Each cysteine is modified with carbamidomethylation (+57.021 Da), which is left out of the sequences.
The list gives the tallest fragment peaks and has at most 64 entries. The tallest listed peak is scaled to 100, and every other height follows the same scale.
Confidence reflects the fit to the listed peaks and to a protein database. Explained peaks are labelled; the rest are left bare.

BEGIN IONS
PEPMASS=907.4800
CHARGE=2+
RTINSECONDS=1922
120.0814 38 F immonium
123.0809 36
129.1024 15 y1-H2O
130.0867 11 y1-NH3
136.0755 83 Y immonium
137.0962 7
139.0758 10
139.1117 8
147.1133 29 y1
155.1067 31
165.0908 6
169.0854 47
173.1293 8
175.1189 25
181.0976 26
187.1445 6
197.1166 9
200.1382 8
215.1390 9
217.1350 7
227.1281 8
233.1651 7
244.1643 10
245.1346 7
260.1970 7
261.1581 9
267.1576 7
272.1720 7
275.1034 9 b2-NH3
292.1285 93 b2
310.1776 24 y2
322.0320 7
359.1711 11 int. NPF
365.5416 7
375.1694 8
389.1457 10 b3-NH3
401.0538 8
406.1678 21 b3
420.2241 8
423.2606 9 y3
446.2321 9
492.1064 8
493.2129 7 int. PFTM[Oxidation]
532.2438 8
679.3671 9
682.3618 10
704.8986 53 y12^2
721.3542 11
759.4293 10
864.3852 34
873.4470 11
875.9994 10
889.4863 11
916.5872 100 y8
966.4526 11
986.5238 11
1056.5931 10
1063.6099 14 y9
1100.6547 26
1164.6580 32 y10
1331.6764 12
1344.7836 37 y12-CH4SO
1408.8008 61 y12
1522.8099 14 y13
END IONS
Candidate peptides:
1) YQNPFTM[Oxidation]PVAILLYK (prob. 99%)
Mods: oxidation on M7
Backbone bonds with an ion: 8 of 14
From protein: Erythroid differentiation-related factor 1 (EDRF1, Q3B7T1)
Precursor neutral mass: 1812.945 Da
Residues whose order the peaks leave open: Y1-Q2, P4-F5, P8-L12

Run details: The sample originates from Homo sapiens. Sample details: run type: fraction series; strain: HEK293; material: cells; fraction: 19. The protease here was trypsin. The peptide ions were fragmented by HCD.